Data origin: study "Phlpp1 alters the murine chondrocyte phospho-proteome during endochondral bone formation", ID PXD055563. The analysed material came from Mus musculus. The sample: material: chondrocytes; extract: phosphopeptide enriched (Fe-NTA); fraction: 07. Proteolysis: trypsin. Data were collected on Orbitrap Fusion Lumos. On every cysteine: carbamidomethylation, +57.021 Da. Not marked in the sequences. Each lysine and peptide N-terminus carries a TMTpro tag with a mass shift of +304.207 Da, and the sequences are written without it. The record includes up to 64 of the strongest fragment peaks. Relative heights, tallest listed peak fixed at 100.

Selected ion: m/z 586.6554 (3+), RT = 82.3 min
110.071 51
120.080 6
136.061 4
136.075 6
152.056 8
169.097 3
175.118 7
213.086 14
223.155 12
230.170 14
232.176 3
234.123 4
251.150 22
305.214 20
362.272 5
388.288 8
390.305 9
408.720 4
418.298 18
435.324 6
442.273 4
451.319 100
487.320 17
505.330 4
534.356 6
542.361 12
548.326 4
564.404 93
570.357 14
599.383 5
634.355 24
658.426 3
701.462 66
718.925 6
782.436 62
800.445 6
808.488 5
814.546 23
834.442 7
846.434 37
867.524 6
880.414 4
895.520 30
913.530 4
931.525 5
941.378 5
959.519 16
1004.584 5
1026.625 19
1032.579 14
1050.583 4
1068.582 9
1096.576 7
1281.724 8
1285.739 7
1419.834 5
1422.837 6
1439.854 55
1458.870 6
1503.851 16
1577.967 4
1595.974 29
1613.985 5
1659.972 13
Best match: IS[Phospho]M[Oxidation]PDLHLK 99%
Modified residues: phosphorylation on S2 and oxidation on M3 | Elemental formula: C63[13C]14H131N14[15N]4O23PS | Calculated mass: 1756.9444 Da | Precursor mass error: -0.0 ppm | Explained intensity: 55% | Bond coverage: 6 of 8 | Protein match: AHNAK nucleoprotein (Ahnak, E9Q616) | Precursor neutral mass: 1756.944 Da
Annotated peaks: 110.07 -> imm(H), 213.09 -> internal-PD, 223.16 -> internal-LH-CO, 251.15 -> internal-LH, 305.21 -> intact tag, 390.31 -> a1, 418.30 -> b1, 451.32 -> y1, 487.32 -> b2-H3PO4, 564.40 -> y2, 634.36 -> b3-H3PO4, 701.46 -> y3, 814.55 -> y4, 846.43 -> b5-H3PO4, 880.41 -> b5-CH4SO, 959.52 -> b6-H3PO4, 1026.63 -> y6, 1096.58 -> b7-H3PO4